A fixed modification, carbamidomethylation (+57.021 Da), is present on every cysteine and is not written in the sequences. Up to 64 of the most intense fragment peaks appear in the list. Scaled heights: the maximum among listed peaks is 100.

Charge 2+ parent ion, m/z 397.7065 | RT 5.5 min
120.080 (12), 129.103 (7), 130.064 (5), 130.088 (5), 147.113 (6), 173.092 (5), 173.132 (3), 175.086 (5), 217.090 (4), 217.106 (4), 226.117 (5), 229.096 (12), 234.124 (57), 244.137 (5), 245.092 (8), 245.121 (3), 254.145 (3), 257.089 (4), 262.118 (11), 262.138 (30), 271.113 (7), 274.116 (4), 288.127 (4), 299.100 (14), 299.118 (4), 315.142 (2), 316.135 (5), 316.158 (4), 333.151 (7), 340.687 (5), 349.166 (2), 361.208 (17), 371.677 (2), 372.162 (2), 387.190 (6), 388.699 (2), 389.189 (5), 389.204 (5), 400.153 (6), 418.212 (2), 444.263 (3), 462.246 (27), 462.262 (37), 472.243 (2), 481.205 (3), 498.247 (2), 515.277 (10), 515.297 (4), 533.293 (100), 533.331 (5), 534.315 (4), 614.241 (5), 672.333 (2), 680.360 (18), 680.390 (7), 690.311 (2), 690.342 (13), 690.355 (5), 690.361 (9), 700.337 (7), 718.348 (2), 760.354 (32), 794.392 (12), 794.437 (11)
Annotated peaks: 120.080 (imm. F) | 129.103 (y1-H2O) | 130.088 (y1-NH3) | 147.113 (y1) | 173.092 (internal AT) | 234.124 (a2) | 245.092 (b2-NH3) | 262.118 (b2) | 262.138 (y2) | 315.142 (b3-H2O) | 316.135 (b3-NH3) | 333.151 (b3) | 340.687 (y6^2) | 361.208 (y3) | 387.190 (internal ATVD) | 388.699 (precursor-H2O^2) | 389.189 (precursor-NH3^2) | 462.262 (y4) | 515.277 (y5-H2O) | 533.293 (y5) | 680.360 (y6)
Matches:
1. NFATVDK: 0.99
Molecular formula: C35H55N9O12
Monoisotopic mass: 793.3970 Da
Backbone bonds with an ion: 6 of 6
Protein's organism: Pseudomonas syringae

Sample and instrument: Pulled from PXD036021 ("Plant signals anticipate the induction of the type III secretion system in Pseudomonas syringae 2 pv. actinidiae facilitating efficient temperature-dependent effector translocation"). The origin of the sample is Pseudomonas syringae. Sample details: material: culture supernatant (secretome); medium: hrp-inducing minimal medium (HIM). Proteins were subjected to digestion with trypsin. The measurements were made on TripleTOF 5600.